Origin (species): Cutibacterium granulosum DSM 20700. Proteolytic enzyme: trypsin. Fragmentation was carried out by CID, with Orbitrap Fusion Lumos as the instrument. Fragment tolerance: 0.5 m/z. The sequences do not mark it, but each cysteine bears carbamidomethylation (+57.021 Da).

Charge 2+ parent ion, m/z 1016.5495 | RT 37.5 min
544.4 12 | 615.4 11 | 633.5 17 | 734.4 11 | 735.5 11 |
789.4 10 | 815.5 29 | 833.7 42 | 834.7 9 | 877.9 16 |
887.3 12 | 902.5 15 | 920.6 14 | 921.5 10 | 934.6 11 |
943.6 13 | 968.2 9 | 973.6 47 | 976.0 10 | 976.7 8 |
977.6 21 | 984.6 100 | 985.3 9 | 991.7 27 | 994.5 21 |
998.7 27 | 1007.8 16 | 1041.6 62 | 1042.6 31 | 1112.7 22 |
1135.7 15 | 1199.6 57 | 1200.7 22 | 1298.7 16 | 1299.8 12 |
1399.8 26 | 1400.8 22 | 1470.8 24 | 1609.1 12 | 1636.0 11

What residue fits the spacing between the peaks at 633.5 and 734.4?
The step is 100.9; threonine (T) has residue mass 101.0 and matches it.

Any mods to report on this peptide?
Yes, the following: oxidation on M14.

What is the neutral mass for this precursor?
The expression (m/z − 1.00728) × 2 evaluates to 2031.084 Da.

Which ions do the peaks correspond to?
1041.6: y9
1112.7: y10
1199.6: y11
1298.7: y12
1399.8: y13
1470.8: y14
633.5: b6
734.4: b7
833.7: b8
920.6: b9
991.7: b10
1636.0: b16
943.6: b18(2+)
544.4: b5-H2O
615.4: b6-H2O
815.5: b8-H2O
902.5: b9-H2O
973.6: b10-H2O
1007.8: parent-H2O(2+)
834.7: b8+i
921.5: b9+i
1042.6: y9+i
1200.7: y11+i
1299.8: y12+i
1400.8: y13+i

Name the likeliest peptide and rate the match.
TPILHATVSAPASM(ox)IEHLK
P(correct): 99%

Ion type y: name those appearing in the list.
y9, y10, y11, y12, y13 and y14.